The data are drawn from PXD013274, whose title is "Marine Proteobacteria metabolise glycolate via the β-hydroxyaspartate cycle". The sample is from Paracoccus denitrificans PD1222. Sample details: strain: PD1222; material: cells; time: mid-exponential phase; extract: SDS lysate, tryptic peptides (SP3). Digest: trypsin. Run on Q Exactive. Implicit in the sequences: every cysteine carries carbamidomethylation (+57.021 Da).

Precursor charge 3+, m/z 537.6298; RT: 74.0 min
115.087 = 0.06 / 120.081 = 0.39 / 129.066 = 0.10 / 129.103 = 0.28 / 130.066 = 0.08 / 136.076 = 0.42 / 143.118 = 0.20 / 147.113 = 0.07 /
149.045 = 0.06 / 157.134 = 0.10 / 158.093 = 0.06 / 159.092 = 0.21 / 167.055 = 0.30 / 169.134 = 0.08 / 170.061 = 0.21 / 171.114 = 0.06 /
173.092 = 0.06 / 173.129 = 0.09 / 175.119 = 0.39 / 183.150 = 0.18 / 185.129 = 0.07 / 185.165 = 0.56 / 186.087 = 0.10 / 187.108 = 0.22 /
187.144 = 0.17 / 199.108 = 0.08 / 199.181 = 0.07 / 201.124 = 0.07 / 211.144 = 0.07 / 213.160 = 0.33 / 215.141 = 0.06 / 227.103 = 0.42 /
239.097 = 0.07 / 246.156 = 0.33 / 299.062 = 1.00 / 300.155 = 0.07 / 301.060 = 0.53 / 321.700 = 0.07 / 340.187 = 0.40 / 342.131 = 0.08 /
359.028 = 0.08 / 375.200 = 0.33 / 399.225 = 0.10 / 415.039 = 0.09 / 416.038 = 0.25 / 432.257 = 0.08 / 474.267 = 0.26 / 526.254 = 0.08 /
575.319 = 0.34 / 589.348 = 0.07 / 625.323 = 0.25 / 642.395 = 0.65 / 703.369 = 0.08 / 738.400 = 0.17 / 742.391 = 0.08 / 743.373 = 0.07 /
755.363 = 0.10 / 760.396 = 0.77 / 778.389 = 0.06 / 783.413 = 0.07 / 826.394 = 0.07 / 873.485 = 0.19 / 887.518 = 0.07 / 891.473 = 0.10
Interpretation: VLADPELIGQTVEAR
Confidence in the match: almost certain, 99%
Theoretical neutral mass: 1609.8675 Da
Mass error: +0.0 ppm
Explained intensity: 39%
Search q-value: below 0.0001
Protein: Phosphate transport system permease protein PstA (Pden_4328, A1BA48)
Location: 140-154
Identified fragments: y1 175.119 | y2 246.156 | y3 375.200 | y4 474.267 | y5 575.319 | y6 703.369 | y7 760.396 | y8 873.485 | b2 213.160 | b4 399.225 | b6 625.323 | b7 738.400 | y1-NH3 158.093 | y7-H2O 742.391 | y7-NH3 743.373 | a2 185.165 | int. LAD 300.155 | int. PEL 340.187 | int. DPE 342.131